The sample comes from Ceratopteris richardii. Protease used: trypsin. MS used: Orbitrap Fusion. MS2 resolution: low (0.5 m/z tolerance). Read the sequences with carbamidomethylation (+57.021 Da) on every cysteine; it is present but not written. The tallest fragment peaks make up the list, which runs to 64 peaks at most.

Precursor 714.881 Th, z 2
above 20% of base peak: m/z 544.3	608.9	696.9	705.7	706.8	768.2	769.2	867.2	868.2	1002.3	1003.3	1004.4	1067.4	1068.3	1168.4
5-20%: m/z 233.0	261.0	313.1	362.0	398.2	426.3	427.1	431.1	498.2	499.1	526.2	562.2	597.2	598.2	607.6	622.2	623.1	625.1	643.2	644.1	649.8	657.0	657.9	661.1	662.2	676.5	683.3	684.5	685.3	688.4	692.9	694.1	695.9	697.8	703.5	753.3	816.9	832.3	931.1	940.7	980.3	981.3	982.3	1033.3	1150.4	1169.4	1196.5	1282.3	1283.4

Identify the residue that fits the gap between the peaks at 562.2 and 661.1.
Taking the difference yields 98.9, in agreement with valine (V), residue mass 99.1.

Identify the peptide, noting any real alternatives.
M(ox)LTSIVGNVFGFK
Assignment confidence: secure

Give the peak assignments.
233.0 -> a2 | 261.0 -> b2 | 362.0 -> b3 | 431.1 -> b4-H2O | 498.2 -> y4 | 544.3 -> b5-H2O | 562.2 -> b5 | 597.2 -> y5 | 643.2 -> b6-H2O | 661.1 -> b6 | 705.7 -> p-H2O 2+ | 768.2 -> y7 | 769.2 -> y7 iso1 | 832.3 -> b8 | 867.2 -> y8 | 868.2 -> y8 iso1 | 931.1 -> b9 | 980.3 -> y9 | 1067.4 -> y10 | 1068.3 -> y10 iso1 | 1150.4 -> y11-H2O | 1168.4 -> y11 | 1169.4 -> y11 iso1 | 1282.3 -> b12 | 1283.4 -> b12 iso1

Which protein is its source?
Ribulose bisphosphate carboxylase large chain (rbcL, A0A097A054), residues 116 to 128 (shared; other genes: 5).

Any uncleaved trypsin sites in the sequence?
None.

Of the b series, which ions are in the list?
b2, b3, b5, b6, b8, b9 and b12.

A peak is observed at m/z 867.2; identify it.
m/z 867.2 is y8: the last 8 residues (VGNVFGFK), charge 1+.